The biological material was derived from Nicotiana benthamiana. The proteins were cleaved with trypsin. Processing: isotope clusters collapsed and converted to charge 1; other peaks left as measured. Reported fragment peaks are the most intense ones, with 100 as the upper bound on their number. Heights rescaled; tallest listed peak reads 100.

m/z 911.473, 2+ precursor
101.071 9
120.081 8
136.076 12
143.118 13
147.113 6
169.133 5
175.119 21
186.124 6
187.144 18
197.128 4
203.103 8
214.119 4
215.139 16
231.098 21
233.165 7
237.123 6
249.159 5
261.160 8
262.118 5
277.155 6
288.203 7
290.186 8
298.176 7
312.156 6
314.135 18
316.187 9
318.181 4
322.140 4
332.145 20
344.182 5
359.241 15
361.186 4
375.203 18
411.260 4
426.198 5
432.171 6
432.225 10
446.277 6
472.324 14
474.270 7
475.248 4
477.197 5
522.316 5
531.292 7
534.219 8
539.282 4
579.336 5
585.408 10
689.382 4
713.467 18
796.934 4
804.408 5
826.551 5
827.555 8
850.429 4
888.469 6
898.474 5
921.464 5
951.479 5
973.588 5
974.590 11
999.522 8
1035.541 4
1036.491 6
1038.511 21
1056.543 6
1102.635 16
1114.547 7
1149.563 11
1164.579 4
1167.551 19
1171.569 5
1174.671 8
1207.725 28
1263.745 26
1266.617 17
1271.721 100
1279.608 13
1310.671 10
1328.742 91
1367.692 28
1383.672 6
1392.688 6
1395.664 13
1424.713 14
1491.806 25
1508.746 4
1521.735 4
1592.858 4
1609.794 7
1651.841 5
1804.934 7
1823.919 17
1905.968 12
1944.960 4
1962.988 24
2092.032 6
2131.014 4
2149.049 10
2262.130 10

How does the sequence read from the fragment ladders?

Neutral mass 1820.931 Da (precursor m/z 911.473, 2+).

y series, read from the C-terminus, starting from water plus a proton (19.018):
y1 175.119: +156.101 = R
y2 288.203: +113.084 = L/I
y3 359.241: +71.038 = A
y4 472.324: +113.083 = L/I
y5 585.408: +113.084 = L/I
y6 713.467: +128.059 = Q
y7 826.551: +113.084 = L/I
y8 973.588: +147.037 = M(+15.99)
y9 1102.635: +129.047 = E
From the last y ion to the intact peptide (MH+): 719.30 = an open gap

From a start of one proton (1.007), the b ions read from the N-terminal end:
b2 231.098: +230.091 = a gap (could be E + T, or M + V, in either order)
b3 332.145: +101.047 = T

Joining the ladders at b 332.145 and y 1102.635: 388.17 = an open gap

From these steps alone: (230.091 Da)T(388.17 Da)EM[+15.9949]LQLLALR. L stands for leucine or isoleucine, which have the same mass.

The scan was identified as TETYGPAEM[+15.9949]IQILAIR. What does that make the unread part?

- TE: calculated 230.090, observed 230.091
- YGPA: calculated 388.175, observed 388.17
Whole peptide: calculated 1820.934 Da, measured 1820.931.

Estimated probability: 99%
Ions assigned:
175.119	y1 +R
288.203	y2 +I
359.241	y3 +A
472.324	y4 +L
585.408	y5 +I
713.467	y6 +Q
826.551	y7 +I
973.588	y8 +M[+15.9949]
1102.635	y9 +E
231.098	b2 +TE
332.145	b3 +T
1263.745	y12-64
314.135	b3-18
477.197	b4-18
534.219	b5-18
203.103	a2
101.071	immonium Q
136.076	immonium Y